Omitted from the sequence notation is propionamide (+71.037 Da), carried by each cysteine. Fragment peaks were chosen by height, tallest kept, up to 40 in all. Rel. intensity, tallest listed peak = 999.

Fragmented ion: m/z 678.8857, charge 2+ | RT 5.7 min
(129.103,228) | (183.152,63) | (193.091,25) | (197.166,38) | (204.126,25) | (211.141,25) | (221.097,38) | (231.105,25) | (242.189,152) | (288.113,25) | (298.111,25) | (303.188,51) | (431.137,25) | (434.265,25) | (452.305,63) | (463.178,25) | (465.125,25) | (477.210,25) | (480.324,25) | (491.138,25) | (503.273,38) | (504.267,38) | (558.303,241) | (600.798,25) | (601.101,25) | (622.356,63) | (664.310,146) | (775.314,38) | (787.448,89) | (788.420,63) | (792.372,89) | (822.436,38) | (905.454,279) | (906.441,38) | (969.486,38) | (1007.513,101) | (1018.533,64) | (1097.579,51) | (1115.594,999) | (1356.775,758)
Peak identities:
129.103 → y1-H2O
242.189 → b2
558.303 → y10^2
622.356 → y11^2
664.310 → y6
792.372 → y7
905.454 → y8
1018.533 → y9
1097.579 → y10-H2O
1115.594 → y10
1356.775 → precursor
Putative peptide: IKPLLQSAETEK
Conf.: high
Competing matches: none found
Chemical formula: C60H105N15O20
Precursor mass error: -6.8 ppm
Matched intensity: 73%
Bond coverage: 6 of 11
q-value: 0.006
Precursor neutral mass: 1355.757 Da
Order not shown by the fragments: S7-K12

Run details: Taxonomy: Dicentrarchus labrax. The study tests how high pressure processing (600 MPa, 25 °C, 5 min) affects the quality and shelf life of European sea bass fillets stored at 2 °C, compared with unprocessed control fillets. Label-free SWATH-MS proteomics was run on pooled myofibrillar and sarcoplasmic protein extracts from control and processed fillets after short-term and long-term storage. Experimental condition: run type: pooled QC. The protein sample was treated with trypsin for digestion. The mass spectrometer was TripleTOF 5600.